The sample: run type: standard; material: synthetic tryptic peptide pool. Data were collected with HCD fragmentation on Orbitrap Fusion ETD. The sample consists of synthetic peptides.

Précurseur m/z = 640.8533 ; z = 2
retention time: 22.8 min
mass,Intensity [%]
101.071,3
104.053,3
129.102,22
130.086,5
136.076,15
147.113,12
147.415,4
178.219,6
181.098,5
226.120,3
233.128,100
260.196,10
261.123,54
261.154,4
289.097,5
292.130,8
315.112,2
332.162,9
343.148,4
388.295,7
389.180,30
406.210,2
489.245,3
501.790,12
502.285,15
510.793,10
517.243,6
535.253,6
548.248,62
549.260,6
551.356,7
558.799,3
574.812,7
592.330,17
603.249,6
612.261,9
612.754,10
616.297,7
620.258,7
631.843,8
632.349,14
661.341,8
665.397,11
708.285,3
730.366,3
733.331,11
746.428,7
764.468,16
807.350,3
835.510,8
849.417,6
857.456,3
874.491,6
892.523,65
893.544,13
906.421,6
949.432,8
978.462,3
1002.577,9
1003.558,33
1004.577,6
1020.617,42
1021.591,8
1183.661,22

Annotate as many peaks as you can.
147.11 = y1 +K; 260.20 = y2 +L; 388.30 = y3 +K; 551.36 = y4 +Y; 665.40 = y5 +N; 764.47 = y6 +V; 835.51 = y7 +A; 892.52 = y8 +G; 510.79 = y9^2 +Q; 1183.66 = y10 +Y; 592.33 = y10^2; 261.12 = b2 +PY; 389.18 = b3 +Q; 517.24 = b5 +GA; 616.30 = b6 +V; 730.37 = b7 +N; 129.10 = y1-H2O; 130.09 = y1-NH3; 1003.56 = y9-NH3; 502.29 = y9-NH3^2; 558.80 = b10-H2O^2; 233.13 = a2; 489.25 = a5; 631.84 = parent-H2O^2; 632.35 = parent-NH3^2; 292.13 = YQ internal; 406.21 = NYK internal; 101.07 = imm. Q; 136.08 = imm. Y; 1004.58 = y9-NH3 isotope

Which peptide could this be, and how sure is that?
PYQGAVNYKLK 0.99